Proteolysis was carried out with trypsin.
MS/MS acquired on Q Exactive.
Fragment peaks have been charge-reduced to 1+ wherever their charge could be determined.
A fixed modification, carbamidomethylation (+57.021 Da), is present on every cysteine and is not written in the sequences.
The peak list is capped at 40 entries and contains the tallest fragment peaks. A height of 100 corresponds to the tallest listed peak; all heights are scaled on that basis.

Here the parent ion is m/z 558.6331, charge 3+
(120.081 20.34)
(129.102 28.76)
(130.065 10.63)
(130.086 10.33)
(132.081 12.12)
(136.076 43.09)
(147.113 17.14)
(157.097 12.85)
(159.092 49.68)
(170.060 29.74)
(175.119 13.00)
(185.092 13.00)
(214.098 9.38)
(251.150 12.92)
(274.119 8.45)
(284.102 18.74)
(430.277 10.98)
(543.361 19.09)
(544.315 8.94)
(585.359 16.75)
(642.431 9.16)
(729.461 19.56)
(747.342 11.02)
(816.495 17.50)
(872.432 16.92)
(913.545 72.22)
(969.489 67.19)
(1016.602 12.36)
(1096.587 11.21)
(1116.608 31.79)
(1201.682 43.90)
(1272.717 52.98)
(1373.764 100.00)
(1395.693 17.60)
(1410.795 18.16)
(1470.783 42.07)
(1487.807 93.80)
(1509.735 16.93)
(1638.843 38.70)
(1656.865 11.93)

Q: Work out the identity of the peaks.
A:
136.08,immonium Y
159.09,immonium W
175.12,y1
284.10,b2-NH3
1016.60,y8
1201.68,y10
1272.72,y11
1373.76,y12
1470.78,y13-NH3
1487.81,y13

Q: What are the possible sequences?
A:
1) WNTANAYLRPAIQR - 99%